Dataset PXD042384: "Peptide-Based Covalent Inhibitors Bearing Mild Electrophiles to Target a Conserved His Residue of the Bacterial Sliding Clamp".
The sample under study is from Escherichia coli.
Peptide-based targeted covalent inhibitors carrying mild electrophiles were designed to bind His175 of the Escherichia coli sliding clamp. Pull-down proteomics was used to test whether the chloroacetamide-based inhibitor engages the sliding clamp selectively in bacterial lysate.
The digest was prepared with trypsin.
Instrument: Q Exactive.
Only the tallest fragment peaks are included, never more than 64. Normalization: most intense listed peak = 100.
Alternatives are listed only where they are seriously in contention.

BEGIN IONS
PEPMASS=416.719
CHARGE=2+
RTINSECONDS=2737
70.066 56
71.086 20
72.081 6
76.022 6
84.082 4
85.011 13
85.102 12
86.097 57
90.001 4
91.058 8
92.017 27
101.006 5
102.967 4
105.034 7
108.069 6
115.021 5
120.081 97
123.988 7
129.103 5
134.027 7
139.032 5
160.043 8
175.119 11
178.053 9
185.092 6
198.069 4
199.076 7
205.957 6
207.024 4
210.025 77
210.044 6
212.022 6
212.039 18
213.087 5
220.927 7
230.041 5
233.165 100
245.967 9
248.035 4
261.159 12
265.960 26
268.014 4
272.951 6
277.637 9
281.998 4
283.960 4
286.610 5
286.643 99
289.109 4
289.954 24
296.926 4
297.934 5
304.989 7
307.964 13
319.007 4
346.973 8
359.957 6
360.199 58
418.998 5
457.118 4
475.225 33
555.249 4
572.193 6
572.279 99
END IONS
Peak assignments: 175.119 = y1, 360.199 = y3, 475.225 = y4, 572.279 = y5, 286.643 = y5^2, 261.159 = b2, 555.249 = y5-NH3, 277.637 = y5-H2O^2, 233.165 = a2, 185.092 = internal PD-CO, 213.087 = internal PD, 70.066 = imm. P, 86.097 = imm. L/I, 120.081 = imm. F
Likeliest peptide: FLPDGQR
Confidence: medium, 70%
Neutral mass: 831.423 Da